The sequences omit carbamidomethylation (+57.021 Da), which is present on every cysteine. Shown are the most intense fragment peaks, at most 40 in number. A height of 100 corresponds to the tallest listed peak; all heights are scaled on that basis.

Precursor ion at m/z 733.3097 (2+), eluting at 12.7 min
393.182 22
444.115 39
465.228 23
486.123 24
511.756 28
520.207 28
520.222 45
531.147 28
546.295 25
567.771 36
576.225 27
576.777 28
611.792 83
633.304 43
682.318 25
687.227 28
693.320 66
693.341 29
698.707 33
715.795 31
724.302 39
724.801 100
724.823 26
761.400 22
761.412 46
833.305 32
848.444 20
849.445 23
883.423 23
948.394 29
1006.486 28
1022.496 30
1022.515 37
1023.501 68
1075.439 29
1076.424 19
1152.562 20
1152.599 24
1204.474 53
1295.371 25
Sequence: Y(ph)AESSSKLEEDK
Chance of being right: 99%
Mods: phosphorylation on Y1
Chemical formula: C58H93N14O28P
Calculated mass: 1464.6021 Da
Share of listed intensity explained: 34%
Backbone bonds with an ion: 8 of 11
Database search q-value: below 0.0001
Protein: Ankycorbin (RAI14, Q9P0K7)
Protein positions: 869-880
Observed mass: 1464.605 Da
Order not shown by the fragments: A2-E3, D11-K12
Ions assigned: y11^2 at 611.792, b10 at 1204.474, y4 at 520.222, y5 at 633.304, parent-18^2 at 724.302, b3 at 444.115, b7 at 833.305, y9 at 1022.496, b9 at 1075.439, b4 at 531.147, y9^2 at 511.756, y6 at 761.400

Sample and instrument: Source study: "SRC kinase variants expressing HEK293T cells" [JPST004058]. Sample origin: Homo sapiens. Sample conditions: strain: HEK293T; material: cell lysate; extract: TiO2 phosphopeptide enrichment. The protease here was trypsin.